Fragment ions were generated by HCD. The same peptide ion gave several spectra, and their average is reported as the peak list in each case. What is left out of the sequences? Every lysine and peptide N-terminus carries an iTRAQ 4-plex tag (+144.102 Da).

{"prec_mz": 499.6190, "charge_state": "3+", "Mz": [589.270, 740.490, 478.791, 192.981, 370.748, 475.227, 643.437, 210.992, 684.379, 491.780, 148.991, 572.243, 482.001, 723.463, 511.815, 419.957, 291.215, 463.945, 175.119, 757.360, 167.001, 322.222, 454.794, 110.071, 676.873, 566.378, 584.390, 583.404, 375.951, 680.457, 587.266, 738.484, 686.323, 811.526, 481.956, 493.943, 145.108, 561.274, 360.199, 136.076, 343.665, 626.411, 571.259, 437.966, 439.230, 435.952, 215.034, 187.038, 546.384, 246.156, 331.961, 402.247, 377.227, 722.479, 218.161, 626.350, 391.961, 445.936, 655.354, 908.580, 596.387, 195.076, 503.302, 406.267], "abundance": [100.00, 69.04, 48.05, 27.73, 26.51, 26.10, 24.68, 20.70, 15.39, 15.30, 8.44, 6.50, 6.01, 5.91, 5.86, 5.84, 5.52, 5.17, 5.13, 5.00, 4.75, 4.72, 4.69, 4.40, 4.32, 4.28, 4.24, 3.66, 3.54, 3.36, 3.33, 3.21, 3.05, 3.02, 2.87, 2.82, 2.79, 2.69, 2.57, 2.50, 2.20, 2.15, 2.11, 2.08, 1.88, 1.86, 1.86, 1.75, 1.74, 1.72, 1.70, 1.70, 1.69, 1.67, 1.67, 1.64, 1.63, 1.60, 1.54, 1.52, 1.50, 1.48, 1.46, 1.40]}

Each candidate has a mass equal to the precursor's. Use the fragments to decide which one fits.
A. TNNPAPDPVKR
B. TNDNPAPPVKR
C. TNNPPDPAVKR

B, i.e. TNDNPAPPVKR.

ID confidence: 99%
Peak identities: y1 (175.119); y3 (546.384); y4 (643.437); y4 2+ (322.222); y5 (740.490); y5 2+ (370.748); y6 (811.526); y6 2+ (406.267); y7 (908.580); y7 2+ (454.794); y8 2+ (511.815); y10 2+ (626.350); b1 (246.156); b2 (360.199); b3 (475.227); b4 (589.270); b5 (686.323); b6 (757.360); y4-NH3 (626.411); y5-NH3 (723.463); y8-NH3 2+ (503.302); b4-H2O (571.259); b4-NH3 (572.243); a1 (218.161); a4 (561.274); precursor-NH3 3+ (493.943); int(PPVK) (566.378); whole tag (145.108)